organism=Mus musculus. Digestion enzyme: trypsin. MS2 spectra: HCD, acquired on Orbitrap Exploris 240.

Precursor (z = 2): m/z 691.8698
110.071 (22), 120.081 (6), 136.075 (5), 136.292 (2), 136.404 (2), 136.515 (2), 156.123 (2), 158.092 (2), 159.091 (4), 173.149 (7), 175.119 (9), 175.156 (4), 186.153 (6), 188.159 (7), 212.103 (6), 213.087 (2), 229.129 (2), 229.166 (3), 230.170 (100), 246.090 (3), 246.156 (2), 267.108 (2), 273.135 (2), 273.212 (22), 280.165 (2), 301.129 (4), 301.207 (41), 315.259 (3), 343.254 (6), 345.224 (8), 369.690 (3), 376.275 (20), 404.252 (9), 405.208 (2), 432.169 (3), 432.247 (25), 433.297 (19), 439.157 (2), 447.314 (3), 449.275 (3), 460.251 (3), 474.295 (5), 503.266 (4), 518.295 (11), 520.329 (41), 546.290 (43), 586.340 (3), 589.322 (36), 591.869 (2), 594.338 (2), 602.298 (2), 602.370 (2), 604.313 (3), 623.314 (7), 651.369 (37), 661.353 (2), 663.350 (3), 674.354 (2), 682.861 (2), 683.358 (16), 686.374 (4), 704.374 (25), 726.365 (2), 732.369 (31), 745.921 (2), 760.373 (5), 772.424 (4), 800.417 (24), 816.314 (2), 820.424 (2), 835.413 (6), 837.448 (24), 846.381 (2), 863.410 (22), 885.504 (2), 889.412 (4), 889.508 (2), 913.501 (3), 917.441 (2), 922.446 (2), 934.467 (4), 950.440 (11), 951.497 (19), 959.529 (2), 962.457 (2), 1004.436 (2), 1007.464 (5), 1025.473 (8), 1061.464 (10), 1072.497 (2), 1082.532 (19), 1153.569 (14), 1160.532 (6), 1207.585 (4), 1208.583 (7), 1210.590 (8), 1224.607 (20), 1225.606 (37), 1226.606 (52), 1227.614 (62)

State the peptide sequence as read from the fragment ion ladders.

With a charge of 2+, the precursor at m/z 691.8698 amounts to 1381.725 Da as a neutral molecule.

Here is the y series, read from the C-terminus and starting from water plus a proton (19.018):
y1 376.275: +357.257 = K(+229.16)
y2 433.297: +57.022 = G
y3 520.329: +87.032 = S
y4 651.369: +131.040 = M
y5 837.448: +186.079 = W
y6 951.497: +114.049 = N
y7 1082.532: +131.035 = M
Last y -> MH+ (whole peptide): 300.20 = A with the terminal +229.16

b ladder from the N-terminus, baseline proton = 1.007:
b1 301.207: +300.200 = A with the terminal +229.16
b2 432.247: +131.040 = M
b3 546.290: +114.043 = N
b4 732.369: +186.079 = W
b5 863.410: +131.041 = M
b6 950.440: +87.030 = S
b7 1007.464: +57.024 = G
MH+ less water exceeds the last b ion by 357.26, corresponding to K(+229.16)

This spectrum was matched to (+229.16)-AMNWMSGK(+229.16), which has a computed mass of 1381.725 Da.

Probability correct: 99%
Interpreted peaks: 159.091 is immonium W | 230.170 is tag ion | 246.090 is internal MN | 273.135 is internal NW-CO | 273.212 is a1 | 301.129 is internal NW | 301.207 is b1 | 376.275 is y1 | 404.252 is a2 | 432.169 is internal MNW | 432.247 is b2 | 433.297 is y2 | 518.295 is a3 | 520.329 is y3 | 546.290 is b3 | 651.369 is y4 | 682.861 is precursor-H2O++ | 683.358 is precursor-NH3++ | 704.374 is a4 | 732.369 is b4 | 820.424 is y5-NH3 | 835.413 is a5 | 837.448 is y5 | 846.381 is b5-NH3 | 863.410 is b5 | 922.446 is a6 | 934.467 is y6-NH3 | 950.440 is b6 | 951.497 is y6 | 1007.464 is b7 | 1082.532 is y7